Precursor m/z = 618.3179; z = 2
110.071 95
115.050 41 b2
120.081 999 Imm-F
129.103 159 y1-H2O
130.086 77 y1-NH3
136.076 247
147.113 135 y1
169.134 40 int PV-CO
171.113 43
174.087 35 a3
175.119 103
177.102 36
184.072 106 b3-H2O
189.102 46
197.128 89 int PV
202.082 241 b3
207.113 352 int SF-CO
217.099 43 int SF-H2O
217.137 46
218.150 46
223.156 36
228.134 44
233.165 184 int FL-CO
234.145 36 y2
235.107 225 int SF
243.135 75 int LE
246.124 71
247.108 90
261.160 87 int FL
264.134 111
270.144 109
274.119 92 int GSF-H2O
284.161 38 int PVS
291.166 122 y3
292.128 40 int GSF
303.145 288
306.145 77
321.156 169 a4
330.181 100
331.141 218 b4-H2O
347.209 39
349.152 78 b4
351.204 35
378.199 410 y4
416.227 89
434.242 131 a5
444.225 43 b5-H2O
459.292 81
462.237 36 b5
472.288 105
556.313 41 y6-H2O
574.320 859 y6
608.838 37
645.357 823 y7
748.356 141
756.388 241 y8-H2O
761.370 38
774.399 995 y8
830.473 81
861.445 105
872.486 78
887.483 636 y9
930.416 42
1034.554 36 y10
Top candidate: GGSFLEAPVSGSK
Probability correct: 0.99
Also possible: none close
Modified residues: none; Chemical formula: C54H86N14O19; Mass error: +1.5 ppm; Explained intensity: 76%; Neutral mass: 1234.621 Da; Residues whose order the peaks leave open: P8-V9

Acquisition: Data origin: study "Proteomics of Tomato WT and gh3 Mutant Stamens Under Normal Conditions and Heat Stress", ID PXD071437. Sample origin: Solanum lycopersicum. Experimental condition: strain: Micro-Tom; material: stamens from 10 mm floral buds. Enzyme: trypsin. Spectrometer: Q Exactive.